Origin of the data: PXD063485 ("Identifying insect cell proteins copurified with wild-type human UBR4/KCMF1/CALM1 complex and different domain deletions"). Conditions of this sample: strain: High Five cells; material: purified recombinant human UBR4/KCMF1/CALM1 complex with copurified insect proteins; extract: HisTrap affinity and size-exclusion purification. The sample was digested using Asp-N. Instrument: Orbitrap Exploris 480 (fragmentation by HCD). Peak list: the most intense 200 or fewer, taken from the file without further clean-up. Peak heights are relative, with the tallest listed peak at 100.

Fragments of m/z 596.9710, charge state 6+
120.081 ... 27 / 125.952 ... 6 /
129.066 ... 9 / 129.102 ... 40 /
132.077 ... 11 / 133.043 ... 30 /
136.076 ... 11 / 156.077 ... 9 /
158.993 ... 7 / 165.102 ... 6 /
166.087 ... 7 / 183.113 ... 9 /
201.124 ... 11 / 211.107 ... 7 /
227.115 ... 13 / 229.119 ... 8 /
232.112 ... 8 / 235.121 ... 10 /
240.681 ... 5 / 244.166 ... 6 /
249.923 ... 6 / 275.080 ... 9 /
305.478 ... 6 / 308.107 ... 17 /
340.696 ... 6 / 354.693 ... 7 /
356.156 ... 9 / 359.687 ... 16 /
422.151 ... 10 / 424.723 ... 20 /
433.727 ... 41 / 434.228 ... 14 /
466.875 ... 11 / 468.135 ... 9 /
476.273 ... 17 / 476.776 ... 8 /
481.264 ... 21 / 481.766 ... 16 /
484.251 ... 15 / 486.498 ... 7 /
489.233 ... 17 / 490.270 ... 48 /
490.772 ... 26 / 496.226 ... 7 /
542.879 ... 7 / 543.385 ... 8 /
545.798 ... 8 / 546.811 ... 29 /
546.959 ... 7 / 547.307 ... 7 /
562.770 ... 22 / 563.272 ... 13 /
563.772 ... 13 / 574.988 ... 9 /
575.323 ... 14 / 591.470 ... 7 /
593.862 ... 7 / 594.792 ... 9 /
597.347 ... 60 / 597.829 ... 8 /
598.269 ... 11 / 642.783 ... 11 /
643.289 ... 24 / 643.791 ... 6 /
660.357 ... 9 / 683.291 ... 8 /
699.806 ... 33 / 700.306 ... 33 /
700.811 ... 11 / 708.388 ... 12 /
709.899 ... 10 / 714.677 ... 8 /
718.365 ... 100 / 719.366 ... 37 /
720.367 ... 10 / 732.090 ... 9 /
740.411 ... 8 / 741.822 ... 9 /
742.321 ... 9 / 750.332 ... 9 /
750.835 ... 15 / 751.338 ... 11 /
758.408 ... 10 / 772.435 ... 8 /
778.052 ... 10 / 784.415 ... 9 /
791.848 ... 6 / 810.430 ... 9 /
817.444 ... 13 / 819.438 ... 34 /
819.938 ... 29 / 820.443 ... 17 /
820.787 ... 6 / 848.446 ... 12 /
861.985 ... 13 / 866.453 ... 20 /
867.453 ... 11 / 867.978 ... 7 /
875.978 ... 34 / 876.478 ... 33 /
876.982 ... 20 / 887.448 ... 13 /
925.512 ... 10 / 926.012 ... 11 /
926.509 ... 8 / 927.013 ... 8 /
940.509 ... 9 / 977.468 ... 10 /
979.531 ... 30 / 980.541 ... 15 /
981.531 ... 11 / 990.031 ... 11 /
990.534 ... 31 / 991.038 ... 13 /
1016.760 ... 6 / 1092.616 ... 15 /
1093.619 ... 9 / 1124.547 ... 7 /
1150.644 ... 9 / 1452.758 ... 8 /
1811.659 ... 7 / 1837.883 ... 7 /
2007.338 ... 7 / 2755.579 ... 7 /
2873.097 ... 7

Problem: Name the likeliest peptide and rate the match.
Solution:
  DSHRVIGTLLGTSDKGIVEVTNC(cam)FC(cam)VPHKEHA, 99%

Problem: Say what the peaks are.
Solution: 120.08 (imm F); 133.04 (imm C(cam)); 183.11 (internal VT-18); 201.12 (internal VT); 211.11 (internal VE-18); 227.12 (y2); 229.12 (internal VE); 235.12 (internal PH); 275.08 (internal NC(cam)); 308.11 (internal C(cam)F); 354.69 (b6^2+); 356.16 (y3); 359.69 (y6^2+); 422.15 (internal NC(cam)F); 424.72 (b8-18^2+); 433.73 (b8^2+); 434.23 (b8^2+ 13C); 466.88 (y11^3+); 468.14 (internal C(cam)FC(cam)); 481.26 (b9-18^2+); 481.77 (b9-18^2+ 13C); 484.25 (y4); 489.23 (y8^2+); 490.27 (b9^2+); 490.77 (b9^2+ 13C); 496.23 (b4); 546.81 (b10^2+); 562.77 (y9^2+); 563.27 (y9^2+ 13C); 563.77 (y9^2+ 13C2); 575.32 (b11^2+); 642.78 (y10^2+); 660.36 (b19^3+); 699.81 (y11^2+); 700.31 (y11^2+ 13C); 700.81 (y11^2+ 13C2); 708.39 (b6); 718.37 (y6); 719.37 (y6 13C); 720.37 (y6 13C2); 741.82 (y12-17^2+); 742.32 (y12-17^2+ 13C); 750.33 (y12^2+); 750.84 (y12^2+ 13C); 751.34 (y12^2+ 13C2); 810.43 (b16-18^2+); 817.44 (y7); 819.44 (b16^2+); 819.94 (b16^2+ 13C); 820.44 (b16^2+ 13C2); 848.45 (b8-18); 866.45 (b8); 867.45 (b8 13C); 875.98 (b17^2+); 876.48 (b17^2+ 13C); 876.98 (b17^2+ 13C2); 925.51 (b18^2+); 926.01 (b18^2+ 13C); 926.51 (b18^2+ 13C2); 927.01 (b18^2+ 13C3); 977.47 (y8); 979.53 (b9); 980.54 (b9 13C); 981.53 (b19-17^2+); 990.03 (b19^2+); 1092.62 (b10); 1093.62 (b10 13C); 1124.55 (y9); 1452.76 (b14)

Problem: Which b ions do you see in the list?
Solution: b4, b6, b8, b9, b10, b11, b14, b16, b17, b18 and b19.